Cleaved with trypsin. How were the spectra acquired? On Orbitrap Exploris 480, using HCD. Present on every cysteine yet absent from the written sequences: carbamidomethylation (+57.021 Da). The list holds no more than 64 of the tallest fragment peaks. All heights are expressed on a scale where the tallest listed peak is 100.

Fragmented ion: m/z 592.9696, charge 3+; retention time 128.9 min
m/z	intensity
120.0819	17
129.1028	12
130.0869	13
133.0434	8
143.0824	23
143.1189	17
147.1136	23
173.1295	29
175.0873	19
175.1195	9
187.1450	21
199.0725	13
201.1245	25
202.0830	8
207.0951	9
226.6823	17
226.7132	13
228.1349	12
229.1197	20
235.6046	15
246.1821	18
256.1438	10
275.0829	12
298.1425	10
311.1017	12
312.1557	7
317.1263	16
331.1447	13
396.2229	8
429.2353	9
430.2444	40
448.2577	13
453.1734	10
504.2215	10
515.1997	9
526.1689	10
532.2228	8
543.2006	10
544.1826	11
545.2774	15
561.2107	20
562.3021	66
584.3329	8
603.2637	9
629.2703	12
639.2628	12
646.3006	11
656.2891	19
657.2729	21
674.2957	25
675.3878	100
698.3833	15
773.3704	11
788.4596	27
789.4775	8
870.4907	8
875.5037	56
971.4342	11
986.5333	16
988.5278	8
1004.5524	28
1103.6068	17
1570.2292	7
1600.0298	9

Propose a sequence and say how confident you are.
AASNCGIVESILNW(ox)VK - 90%

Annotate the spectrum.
[(675.39, "y5"), (562.30, "y4"), (875.50, "y7"), (430.24, "y3-H2O"), (173.13, "int. SI-CO"), (1004.55, "y8"), (674.30, "b7"), (201.12, "int. SI"), (147.11, "y1"), (143.08, "b2"), (657.27, "b7-NH3"), (561.21, "b6"), (229.12, "int. VE"), (656.29, "b7-H2O"), (246.18, "y2"), (1103.61, "y9"), (986.53, "y8-H2O"), (317.13, "int. NW(ox)"), (545.28, "y4-NH3"), (130.09, "y1-NH3"), (448.26, "y3"), (331.14, "int. CGI"), (129.10, "y1-H2O"), (228.13, "int. LN"), (275.08, "int. NC"), (646.30, "a7"), (773.37, "b8"), (971.43, "b10-H2O"), (544.18, "b6-NH3"), (543.20, "b6-H2O"), (429.24, "int. IVES"), (202.08, "int. SN"), (133.04, "C(cam) immonium")]

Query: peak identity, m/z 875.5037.
m/z 875.5037 is assigned as y7, that is, the last 7 residues (SILNWVK), charge 1+.

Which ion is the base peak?
Ion y5 is the peak at m/z 675.3878: the last 5 residues (LNWVK), charge 1+.

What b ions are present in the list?
b2, b6, b7 and b8.

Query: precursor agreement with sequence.
The calculated m/z equals 592.9698; accordingly, the error equals -0.4 ppm.